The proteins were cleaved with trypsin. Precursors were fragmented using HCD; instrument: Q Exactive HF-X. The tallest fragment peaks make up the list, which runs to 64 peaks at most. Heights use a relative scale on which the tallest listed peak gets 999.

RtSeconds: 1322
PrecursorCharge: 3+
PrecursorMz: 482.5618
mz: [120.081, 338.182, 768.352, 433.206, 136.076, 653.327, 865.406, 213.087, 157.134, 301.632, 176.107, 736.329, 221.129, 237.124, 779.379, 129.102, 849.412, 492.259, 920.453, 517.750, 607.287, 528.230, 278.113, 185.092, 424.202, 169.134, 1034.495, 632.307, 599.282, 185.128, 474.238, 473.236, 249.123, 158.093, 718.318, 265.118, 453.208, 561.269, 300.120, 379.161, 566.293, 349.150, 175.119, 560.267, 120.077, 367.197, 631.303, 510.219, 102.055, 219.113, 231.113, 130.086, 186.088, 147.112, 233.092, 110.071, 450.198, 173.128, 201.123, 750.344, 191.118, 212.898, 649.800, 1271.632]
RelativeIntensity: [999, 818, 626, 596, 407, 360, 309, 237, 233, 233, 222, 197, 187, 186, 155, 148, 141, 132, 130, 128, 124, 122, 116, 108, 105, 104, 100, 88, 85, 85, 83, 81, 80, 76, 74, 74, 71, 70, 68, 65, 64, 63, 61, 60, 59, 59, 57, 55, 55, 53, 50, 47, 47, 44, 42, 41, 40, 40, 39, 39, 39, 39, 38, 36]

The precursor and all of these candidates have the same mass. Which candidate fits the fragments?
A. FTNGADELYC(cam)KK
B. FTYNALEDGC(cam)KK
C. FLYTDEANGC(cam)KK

FTYNALEDGC(cam)KK, choice B. Matching the b and y ions to the spectrum gives 4 for A, 11 for B and 3 for C.

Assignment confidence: 99%
Fragment assignments: 102.055 (immonium E); 120.081 (immonium F); 129.102 (y1-H2O); 130.086 (y1-NH3); 136.076 (immonium Y); 147.112 (y1); 221.129 (a2); 231.113 (b2-H2O); 249.123 (b2); 349.150 (int YNA); 379.161 (int TYN); 450.198 (int TYNA); 492.259 (y4); 517.750 (y9 2+); 599.282 (y10 2+); 607.287 (y5); 649.800 (y11 2+); 718.318 (y6-H2O); 736.329 (y6); 849.412 (y7); 920.453 (y8); 1034.495 (y9)